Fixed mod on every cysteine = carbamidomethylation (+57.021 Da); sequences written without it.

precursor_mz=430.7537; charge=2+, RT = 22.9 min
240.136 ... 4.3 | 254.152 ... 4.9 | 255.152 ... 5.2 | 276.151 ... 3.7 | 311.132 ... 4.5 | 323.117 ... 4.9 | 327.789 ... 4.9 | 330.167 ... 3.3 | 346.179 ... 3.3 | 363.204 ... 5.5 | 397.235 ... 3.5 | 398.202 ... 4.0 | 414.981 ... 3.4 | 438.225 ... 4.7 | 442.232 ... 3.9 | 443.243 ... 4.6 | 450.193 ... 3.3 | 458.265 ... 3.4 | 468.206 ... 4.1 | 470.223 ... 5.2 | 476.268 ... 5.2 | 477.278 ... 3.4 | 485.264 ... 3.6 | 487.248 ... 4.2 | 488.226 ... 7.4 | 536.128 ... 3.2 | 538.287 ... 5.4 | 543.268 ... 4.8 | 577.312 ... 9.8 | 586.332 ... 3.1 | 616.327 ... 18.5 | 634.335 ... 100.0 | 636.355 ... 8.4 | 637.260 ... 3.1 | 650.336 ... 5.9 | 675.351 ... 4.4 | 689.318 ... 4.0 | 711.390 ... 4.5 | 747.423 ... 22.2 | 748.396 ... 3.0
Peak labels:
276.151: y2
476.268: y4
577.312: y5
634.335: y6
747.423: y7
458.265: y4-H2O
616.327: y6-H2O
Peptide candidates:
1. LIGTLSEK, very high, 99%
Modified residues: none
Molecular formula: C38H69N9O13
Calculated mass: 859.5015 Da
Matched intensity: 53%
Bonds covered: 5 of 7
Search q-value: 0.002
Protein's organism: Bos taurus
Measured neutral mass: 859.493 Da
Order not shown by the fragments: L5-S6, E7-K8

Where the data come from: The biological source of the sample is Bos taurus. Protease used: trypsin. What were the spectra measured on? timsTOF.